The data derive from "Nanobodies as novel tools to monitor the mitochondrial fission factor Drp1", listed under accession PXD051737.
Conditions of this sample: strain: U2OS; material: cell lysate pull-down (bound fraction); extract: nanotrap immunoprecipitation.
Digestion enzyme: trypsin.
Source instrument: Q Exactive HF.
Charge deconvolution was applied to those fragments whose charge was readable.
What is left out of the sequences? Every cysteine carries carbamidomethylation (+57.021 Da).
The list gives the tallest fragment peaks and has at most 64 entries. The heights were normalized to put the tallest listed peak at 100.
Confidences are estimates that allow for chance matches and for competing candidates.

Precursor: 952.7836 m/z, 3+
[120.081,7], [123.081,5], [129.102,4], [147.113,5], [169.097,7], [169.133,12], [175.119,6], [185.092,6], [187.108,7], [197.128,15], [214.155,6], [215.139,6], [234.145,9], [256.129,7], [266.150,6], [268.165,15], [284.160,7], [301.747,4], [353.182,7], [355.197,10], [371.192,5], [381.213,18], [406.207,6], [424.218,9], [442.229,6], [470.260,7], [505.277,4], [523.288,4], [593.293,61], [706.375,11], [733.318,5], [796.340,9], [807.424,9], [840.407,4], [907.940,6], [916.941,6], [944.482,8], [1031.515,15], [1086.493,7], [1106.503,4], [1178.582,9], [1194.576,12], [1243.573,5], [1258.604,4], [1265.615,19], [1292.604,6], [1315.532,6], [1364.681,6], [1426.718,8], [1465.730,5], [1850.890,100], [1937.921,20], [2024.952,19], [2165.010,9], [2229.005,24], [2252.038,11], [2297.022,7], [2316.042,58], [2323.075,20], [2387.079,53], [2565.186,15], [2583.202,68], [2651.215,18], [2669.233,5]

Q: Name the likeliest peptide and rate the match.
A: VSSPVASGM(ox)SSPSGGSTVSFSHTLPDFSK, probability 0.99

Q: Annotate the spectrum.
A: 1850.890 [y18], 2583.202 [y26], 593.293 [y5], 2316.042 [y23], 2387.079 [y24], 2229.005 [y22], 1937.921 [y19], 2323.075 [y24-CH4SO], 1265.615 [y11], 2024.952 [y20], 381.213 [y3], 1031.515 [y9], 268.165 [internal PVA], 2565.186 [y26-H2O], 197.128 [internal PV], 169.133 [internal PV-CO], 706.375 [y6], 2252.038 [y23-CH4SO], 355.197 [internal SPVA], 807.424 [y7], 2165.010 [y22-CH4SO], 234.145 [y2], 1178.582 [y10], 944.482 [y8], 284.160 [internal SPV], 187.108 [b2], 169.097 [b2-H2O], 256.129 [b3-H2O], 120.081 [immonium F], 1086.493 [y21++], 353.182 [b4-H2O], 470.260 [b5], 185.092 [internal SP], 1364.681 [y12], 266.150 [internal SPV-H2O], 916.941 [y18-H2O++], 215.139 [internal TL], 1243.573 [y25++], 1465.730 [y13], 147.113 [y1], 371.192 [b4], 1106.503 [y22-NH3++], 129.102 [y1-H2O], 523.288 [b6-H2O]

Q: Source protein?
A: Tensin-1 (TNS1, Q9HBL0), residues 1515 to 1543.

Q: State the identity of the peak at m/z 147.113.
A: The signal at m/z 147.113 is annotated y1: the last residue (K), charge 1+.

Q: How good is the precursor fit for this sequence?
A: The m/z should be 952.7834 in theory, so the error is +0.2 ppm.